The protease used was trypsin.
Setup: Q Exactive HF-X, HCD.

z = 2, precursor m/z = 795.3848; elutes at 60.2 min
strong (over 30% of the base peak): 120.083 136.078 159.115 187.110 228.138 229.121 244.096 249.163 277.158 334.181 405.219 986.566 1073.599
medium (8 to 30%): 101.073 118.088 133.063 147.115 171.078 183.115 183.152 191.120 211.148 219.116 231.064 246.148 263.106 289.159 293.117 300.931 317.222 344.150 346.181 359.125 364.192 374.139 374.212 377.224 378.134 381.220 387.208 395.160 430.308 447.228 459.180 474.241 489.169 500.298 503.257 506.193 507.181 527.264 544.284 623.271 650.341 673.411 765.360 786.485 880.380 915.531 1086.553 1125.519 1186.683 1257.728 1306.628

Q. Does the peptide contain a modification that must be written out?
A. No modification to report.

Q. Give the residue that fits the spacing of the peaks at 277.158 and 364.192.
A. The step is 87.034; serine (S) has residue mass 87.032 and matches it.

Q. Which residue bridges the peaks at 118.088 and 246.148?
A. The residue mass of glutamine (Q) is 128.059, which matches the gap of 128.060.

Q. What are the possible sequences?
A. YLSTPLYEFDDQV
Conf.: very strong, 99%

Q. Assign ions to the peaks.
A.
101.073: imm. Q
118.088: y1
120.083: imm. F
136.078: imm. Y
228.138: y2-H2O
229.121: y2-NH3
246.148: y2
249.163: a2
277.158: b2
344.150: y3-NH3
346.181: b3-H2O
359.125: internal DDQ
364.192: b3
374.212: internal PLY
378.134: internal FDD
447.228: b4-H2O
459.180: y4-NH3
503.257: internal PLYE
506.193: internal FDDQ
507.181: internal EFDD
544.284: b5-H2O
623.271: y5
765.360: internal PLYEFD
1125.519: y9
Looks chimeric with: SVFAISAEINELAVK (2+), giving y1 147.115, b2 187.110, y3 317.222, b3 334.181, b4 405.219, y4 430.308, y7 786.485, y8 915.531, y9 986.566, y10 1073.599, y11 1186.683, y12 1257.728